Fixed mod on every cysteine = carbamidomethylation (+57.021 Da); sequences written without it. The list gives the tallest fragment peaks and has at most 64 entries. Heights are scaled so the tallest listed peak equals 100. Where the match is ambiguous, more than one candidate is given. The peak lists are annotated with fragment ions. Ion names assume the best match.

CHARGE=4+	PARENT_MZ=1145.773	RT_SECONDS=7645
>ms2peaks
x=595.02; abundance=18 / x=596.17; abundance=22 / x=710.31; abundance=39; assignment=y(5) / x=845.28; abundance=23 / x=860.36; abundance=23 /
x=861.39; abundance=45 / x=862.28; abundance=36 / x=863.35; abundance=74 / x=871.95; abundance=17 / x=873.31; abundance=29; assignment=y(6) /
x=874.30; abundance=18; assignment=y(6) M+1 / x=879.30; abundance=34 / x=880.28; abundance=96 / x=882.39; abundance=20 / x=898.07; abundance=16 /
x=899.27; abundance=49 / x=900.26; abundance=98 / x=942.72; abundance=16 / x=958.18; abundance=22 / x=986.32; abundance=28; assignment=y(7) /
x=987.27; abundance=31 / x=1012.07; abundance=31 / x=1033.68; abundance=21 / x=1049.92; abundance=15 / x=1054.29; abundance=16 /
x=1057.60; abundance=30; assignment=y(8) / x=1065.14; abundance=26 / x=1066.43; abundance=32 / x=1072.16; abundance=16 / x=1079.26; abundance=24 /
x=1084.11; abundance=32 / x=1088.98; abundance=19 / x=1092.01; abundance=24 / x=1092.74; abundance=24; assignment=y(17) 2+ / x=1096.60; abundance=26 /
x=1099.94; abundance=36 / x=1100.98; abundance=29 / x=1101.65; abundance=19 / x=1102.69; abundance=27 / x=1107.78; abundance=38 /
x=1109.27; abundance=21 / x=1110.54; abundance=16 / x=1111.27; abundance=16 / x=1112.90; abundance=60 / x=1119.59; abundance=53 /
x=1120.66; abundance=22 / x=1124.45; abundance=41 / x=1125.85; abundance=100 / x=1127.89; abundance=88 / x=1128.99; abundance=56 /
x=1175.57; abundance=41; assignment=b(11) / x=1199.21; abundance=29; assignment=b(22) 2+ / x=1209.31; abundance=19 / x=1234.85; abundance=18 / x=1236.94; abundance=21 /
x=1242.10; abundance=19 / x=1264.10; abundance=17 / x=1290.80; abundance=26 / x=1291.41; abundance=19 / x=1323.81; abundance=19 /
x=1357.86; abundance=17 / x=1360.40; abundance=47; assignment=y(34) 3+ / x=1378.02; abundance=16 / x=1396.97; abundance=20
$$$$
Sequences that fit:
* VSDTVVEPYNATLSVHQLVENTDESYCIDN[Deamidated]EALYDICFR [less likely, 30%]
* VSDTVVEPYNATLSVHQ[Deamidated]LVENTDESYCIDNEALYDICFR [less likely, 15%]
* VSDTVVEPYNATLSVHQLVEN[Deamidated]TDESYCIDNEALYDICFR [less likely, 15%]
* VSDTVVEPYN[Deamidated]ATLSVHQLVENTDESYCIDNEALYDICFR [less likely, 10%]
The doubt is over which residue is modified.
Neutral mass: 4579.063 Da

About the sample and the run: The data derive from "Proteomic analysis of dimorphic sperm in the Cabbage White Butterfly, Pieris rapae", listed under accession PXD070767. Sampled organism(s): Pieris rapae rapae. Conditions of this sample: health: wild-caught adult male. Proteins were subjected to digestion with trypsin. Instrument: Orbitrap Fusion Lumos, CID. Low-resolution MS/MS; allow 0.5 m/z on fragment masses.